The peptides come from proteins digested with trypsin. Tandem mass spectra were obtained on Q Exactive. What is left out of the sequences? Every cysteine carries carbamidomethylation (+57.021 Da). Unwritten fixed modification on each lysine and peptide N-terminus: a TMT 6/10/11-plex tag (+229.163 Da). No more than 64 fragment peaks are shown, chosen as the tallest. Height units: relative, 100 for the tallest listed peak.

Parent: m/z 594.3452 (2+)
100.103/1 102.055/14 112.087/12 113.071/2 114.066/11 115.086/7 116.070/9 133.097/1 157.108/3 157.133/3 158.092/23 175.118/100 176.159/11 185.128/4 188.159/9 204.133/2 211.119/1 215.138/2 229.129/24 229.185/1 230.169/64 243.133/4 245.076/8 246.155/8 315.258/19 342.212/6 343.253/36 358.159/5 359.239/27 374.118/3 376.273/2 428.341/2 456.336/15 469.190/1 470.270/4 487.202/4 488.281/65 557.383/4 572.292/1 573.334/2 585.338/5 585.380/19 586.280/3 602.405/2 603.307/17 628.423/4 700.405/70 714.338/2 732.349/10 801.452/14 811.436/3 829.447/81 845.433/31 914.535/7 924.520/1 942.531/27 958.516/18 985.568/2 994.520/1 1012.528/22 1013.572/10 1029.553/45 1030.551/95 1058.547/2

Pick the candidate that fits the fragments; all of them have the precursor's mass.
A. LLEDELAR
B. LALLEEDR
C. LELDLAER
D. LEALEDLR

A

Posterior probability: 99%
Explained peaks: 102.055 [Imm-E]; 112.087 [Imm-R-17]; 157.108 [y1-18]; 157.133 [LA-28 internal]; 158.092 [y1-17]; 175.118 [y1]; 185.128 [LA internal]; 215.138 [LE-28 internal]; 229.129 [y2-17]; 230.169 [tag ion]; 243.133 [LE internal]; 245.076 [ED internal]; 246.155 [y2]; 315.258 [a1]; 342.212 [y3-17]; 343.253 [b1]; 358.159 [LED internal]; 359.239 [y3]; 374.118 [EDE internal]; 428.341 [a2]; 456.336 [b2]; 470.270 [y4-18]; 487.202 [LEDE internal]; 488.281 [y4]; 557.383 [a3]; 585.338 [prec-18^2]; 585.380 [b3]; 586.280 [y5-17]; 603.307 [y5]; 700.405 [b4]; 714.338 [y6-18]; 732.349 [y6]; 801.452 [a5]; 811.436 [b5-18]; 829.447 [b5]; 845.433 [y7]; 914.535 [a6]; 924.520 [b6-18]; 942.531 [b6]; 985.568 [a7]; 1013.572 [b7]